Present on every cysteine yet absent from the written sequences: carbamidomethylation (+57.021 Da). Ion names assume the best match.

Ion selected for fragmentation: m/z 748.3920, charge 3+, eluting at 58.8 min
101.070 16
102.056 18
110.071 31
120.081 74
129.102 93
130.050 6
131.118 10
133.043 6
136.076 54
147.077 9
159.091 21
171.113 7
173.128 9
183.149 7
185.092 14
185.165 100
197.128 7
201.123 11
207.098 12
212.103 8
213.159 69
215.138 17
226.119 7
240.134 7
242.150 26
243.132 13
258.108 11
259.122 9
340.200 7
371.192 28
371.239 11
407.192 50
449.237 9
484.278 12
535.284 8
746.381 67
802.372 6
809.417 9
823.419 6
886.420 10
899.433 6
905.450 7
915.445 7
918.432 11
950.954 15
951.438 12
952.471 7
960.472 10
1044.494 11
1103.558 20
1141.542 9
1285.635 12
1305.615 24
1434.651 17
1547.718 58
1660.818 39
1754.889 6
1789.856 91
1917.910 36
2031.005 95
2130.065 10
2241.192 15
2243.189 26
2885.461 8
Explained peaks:
imm Q: 101.070
imm E: 102.056
imm F: 120.081
int. PS: 185.092
a2: 185.165
int. PN: 212.103
b2: 213.159
int. EI-28: 215.138
int. LQ: 242.150
int. EI: 243.132
int. QE: 258.108
int. PNK: 340.200
int. LQE: 371.192
y4: 407.192
int. LQEI: 484.278
y5: 535.284
y7: 746.381
y17-18^2: 886.420
y9: 918.432
y18-17^2: 950.954
y11: 1103.558
y13: 1305.615
y14: 1434.651
y15: 1547.718
y16: 1660.818
y17: 1789.856
y18: 1917.910
y19: 2031.005
y20: 2130.065
Rank 1: LVLQEILESDGKGDPNKPSGF (confidence 99%)
Molecular formula: C99H159N25O34
Calculated monoisotopic mass: 2242.1481 Da
Error: +2.7 ppm
Matched intensity: 67%
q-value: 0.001
From protein: PDZ and LIM domain protein 1 (Pdlim1, O70400)
Taxon: Mus musculus
Measured neutral mass: 2242.154 Da
Stretches of unproven order: S9-D10, G11-K12, G13-D14, P15-N16, P18-F21

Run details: Biological source: Mus musculus. The sample: extract: 80% acetonitrile supernatant, HLB solid phase extraction, reduced and alkylated peptides. Peptides analyzed as is, no protease digest. MS/MS acquired on Q Exactive.